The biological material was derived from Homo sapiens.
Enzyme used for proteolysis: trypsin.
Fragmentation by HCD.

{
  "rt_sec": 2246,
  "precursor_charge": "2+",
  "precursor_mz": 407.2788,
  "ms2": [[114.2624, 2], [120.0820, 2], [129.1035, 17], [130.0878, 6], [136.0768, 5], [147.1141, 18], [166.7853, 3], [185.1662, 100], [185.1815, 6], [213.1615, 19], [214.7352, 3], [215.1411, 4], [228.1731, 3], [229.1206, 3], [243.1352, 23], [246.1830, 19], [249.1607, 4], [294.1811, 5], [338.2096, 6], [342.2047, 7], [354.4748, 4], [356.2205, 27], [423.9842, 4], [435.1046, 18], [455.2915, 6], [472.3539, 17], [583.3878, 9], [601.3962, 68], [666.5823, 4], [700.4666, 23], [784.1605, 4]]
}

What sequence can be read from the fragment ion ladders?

At charge 2+, a precursor m/z of 407.2788 gives a neutral mass of 812.543 Da.

y ladder, starting at 19.018 for water plus a proton, read from the C-terminus:
y1 147.1141: +128.0963 = K
y2 246.1830: +99.0689 = V
y4 472.3539: +226.1709 = possibly L/I + L/I
y5 601.3962: +129.0423 = possibly E
y6 700.4666: +99.0704 = V
From the last y ion to the whole peptide (MH+): 113.08 = L/I

b ladder, read from the N-terminal end, beginning with a proton (1.007):
b2 213.1615: +212.1542 = perhaps L/I + V (order unknown)
b3 342.2047: +129.0432 = possibly E
b4 455.2915: +113.0868 = L/I
From the end of the b ladder to the whole peptide (MH+, less water): 340.25 = a gap, left open

From b 455.2915, y 246.1830 and the neutral mass: 113.08 = L/I

Reading, N- to C-terminus: LV(129.0432 Da)LLVK (unresolved stretches are given as masses). Each L may be isoleucine.

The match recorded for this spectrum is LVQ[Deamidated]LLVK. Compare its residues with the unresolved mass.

- Q[Deamidated]: calculated 129.043, observed 129.0432
Whole peptide: calculated 812.537 Da, measured 812.543.

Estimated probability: 99%
Explained peaks:
| m/z | ion |
|---|---|
| 129.10 | y1-H2O |
| 130.09 | y1-NH3 |
| 147.11 | y1 |
| 185.17 | a2 |
| 213.16 | b2 |
| 215.14 | internal Q[Deamidated]L-CO |
| 228.17 | y2-H2O |
| 229.12 | internal VQ[Deamidated] |
| 243.14 | internal Q[Deamidated]L |
| 246.18 | y2 |
| 342.20 | b3 |
| 356.22 | internal Q[Deamidated]LL |
| 455.29 | b4 |
| 472.35 | y4 |
| 601.40 | y5 |
| 700.47 | y6 |